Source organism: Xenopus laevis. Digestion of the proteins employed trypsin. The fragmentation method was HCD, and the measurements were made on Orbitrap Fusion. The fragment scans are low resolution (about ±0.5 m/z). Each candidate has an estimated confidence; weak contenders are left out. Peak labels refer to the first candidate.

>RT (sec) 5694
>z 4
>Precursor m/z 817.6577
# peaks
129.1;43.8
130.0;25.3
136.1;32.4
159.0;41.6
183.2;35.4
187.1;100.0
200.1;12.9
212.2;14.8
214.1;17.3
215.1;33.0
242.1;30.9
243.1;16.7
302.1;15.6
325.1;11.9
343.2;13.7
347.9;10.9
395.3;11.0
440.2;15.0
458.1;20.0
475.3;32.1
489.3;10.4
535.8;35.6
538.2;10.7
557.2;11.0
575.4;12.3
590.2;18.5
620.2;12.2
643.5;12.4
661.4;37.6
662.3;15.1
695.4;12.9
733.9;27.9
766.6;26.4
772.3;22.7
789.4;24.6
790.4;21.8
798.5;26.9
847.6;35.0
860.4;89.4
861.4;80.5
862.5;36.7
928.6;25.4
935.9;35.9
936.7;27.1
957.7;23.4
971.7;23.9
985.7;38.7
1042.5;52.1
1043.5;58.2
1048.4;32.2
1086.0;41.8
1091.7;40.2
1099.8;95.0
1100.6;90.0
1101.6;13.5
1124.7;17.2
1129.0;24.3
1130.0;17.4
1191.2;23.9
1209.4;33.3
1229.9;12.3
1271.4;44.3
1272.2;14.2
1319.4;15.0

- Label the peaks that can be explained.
  475.3 y4, 590.2 y5, 661.4 y6, 789.4 y7, 395.3 y7 2+, 860.4 y8, 535.8 y10 2+, 242.1 b2, 343.2 b3, 458.1 b4, 557.2 b5, 620.2 b10 2+, 575.4 b14 3+, 935.9 b15 2+, 985.7 b16 2+, 1042.5 b17 2+, 695.4 b17 3+, 1099.8 b18 2+, 129.1 y1-H2O, 200.1 y2-H2O, 325.1 b3-H2O, 440.2 b4-H2O, 214.1 a2, 772.3 y7-NH3 or a7, 136.1 immonium Y, 159.0 immonium W, 662.3 y6 M+1

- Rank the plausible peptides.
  {"[Acetyl]-AQTDVDKYLYVDRNFVNNPLAQADWAAK": "99%"}

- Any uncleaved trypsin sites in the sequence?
  2 missed, following K7 and R13.